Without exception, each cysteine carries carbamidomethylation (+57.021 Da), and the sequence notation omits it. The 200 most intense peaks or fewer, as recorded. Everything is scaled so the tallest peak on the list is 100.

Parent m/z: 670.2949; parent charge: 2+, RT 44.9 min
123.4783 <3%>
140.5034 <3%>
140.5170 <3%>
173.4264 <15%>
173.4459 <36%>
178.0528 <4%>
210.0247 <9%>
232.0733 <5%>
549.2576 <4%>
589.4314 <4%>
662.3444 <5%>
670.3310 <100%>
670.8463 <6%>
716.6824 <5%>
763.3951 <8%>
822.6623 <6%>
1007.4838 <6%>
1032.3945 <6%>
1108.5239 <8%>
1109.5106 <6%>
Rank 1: ACTDETLTSGER, fairly high
Monoisotopic mass: 1338.5722 Da
Mass error: +2.3 ppm
Matched intensity: 15%
Neutral mass: 1338.575 Da
Identified fragments: 232.0733 is b2; 549.2576 is y5; 662.3444 is y6; 763.3951 is y7; 1007.4838 is y9; 1108.5239 is y10

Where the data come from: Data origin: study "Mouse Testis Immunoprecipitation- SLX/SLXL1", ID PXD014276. organism=Mus musculus. Sample details: material: testis lysate; treatment: SLX/SLXL1 antibody immunoprecipitation. For digestion, trypsin was used. Fragmentation was carried out by HCD.